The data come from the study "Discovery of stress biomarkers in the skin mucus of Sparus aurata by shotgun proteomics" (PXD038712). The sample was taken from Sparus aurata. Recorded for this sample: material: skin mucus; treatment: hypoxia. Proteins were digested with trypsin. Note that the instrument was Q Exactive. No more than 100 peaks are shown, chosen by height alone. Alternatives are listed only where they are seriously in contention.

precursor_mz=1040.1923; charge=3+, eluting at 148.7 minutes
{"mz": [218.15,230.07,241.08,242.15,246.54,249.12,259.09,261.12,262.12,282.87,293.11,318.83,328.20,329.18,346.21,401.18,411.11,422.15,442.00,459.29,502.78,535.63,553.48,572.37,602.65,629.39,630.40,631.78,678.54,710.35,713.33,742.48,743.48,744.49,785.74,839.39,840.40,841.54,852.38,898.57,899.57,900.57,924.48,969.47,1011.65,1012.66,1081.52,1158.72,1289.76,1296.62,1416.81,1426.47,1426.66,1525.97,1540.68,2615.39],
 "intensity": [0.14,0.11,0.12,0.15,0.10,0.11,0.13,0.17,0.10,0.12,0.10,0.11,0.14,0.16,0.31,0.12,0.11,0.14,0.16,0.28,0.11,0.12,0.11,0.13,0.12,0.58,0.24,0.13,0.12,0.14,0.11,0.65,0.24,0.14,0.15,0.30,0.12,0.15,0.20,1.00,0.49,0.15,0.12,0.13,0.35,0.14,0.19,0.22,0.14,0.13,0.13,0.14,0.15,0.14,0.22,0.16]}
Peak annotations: y2 +AK 218.15; y3 +Q 346.21; y4 +L 459.29; y5 +L 572.37; y6 +G 629.39; y7 +I 742.48; y8 +V 841.54; y9 +G 898.57; y10 +L 1011.65; y11 +F 1158.72; y13 +EE 1416.81; b2 +[Acetyl]-AF 261.12; b6 710.35; b7 +E 839.39; b9 +LE 1081.52; b11 +SQ 1296.62; b12++ +E 713.33; y3-H2O 328.20; y3-NH3 329.18; b4-H2O 401.18; internal-EE-H2O 241.08; internal-LQ 242.15; internal-FT 249.12; internal-EE 259.09; internal-YE 293.11; internal-YEE 422.15; y6 M+1 630.40; y7 M+1 743.48; y7 M+2 744.49; b7 M+1 840.40; y9 M+1 899.57; y9 M+2 900.57; y10 M+1 1012.66
Potential peptides:
#1 [Acetyl]-AFTGKYELESQENYEEFLGVIGLLQAK - near certain, 99%
Chemical formula: C143H216N32O46
Monoisotopic mass: 3117.5546 Da
Mass error: +0.1 ppm
Intensity explained: 71%
Bond coverage: 17 of 26
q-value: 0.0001
Protein's organism: Sparus aurata
Observed mass: 3117.555 Da
Residues the ladder does not order: A1-F2, T3-Y6, L8-E9, S10-Q11, N13-Y14, A26-K27